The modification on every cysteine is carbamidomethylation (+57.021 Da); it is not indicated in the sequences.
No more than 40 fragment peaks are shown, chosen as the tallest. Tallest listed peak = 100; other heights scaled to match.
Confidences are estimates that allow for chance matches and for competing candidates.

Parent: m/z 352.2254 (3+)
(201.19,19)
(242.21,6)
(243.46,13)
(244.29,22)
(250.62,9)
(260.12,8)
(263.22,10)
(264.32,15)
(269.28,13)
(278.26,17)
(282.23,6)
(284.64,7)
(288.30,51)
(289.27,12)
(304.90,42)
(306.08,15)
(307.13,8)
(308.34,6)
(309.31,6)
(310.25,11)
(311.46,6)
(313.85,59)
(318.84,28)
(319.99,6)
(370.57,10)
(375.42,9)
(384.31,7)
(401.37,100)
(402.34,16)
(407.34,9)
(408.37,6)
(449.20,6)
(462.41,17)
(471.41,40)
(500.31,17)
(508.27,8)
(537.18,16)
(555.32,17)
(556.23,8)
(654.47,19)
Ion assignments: y3++ (201.19), b2 (242.21), y4++ (250.62), b5-H2O++ (269.28), b5++ (278.26), y2 (288.30), b6-H2O++ (318.84), b7-H2O++ (375.42), y3 (401.37), y3 iso1 (402.34), y7++ (407.34), y8++ (471.41), y4 (500.31), b5 (555.32), b5 iso1 (556.23), b6 (654.47)
Top hit: LKEPSVLLR
Conf.: 75%
Competing matches: something unlisted [25%]

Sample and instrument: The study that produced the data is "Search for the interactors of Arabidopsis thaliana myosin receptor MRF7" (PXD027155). Sample organism: Arabidopsis thaliana. The sample was digested using trypsin. The mass spectrometer used was LTQ Orbitrap Velos, with CID as the fragmentation method. Fragment masses are of low resolution, good to about 0.5 m/z.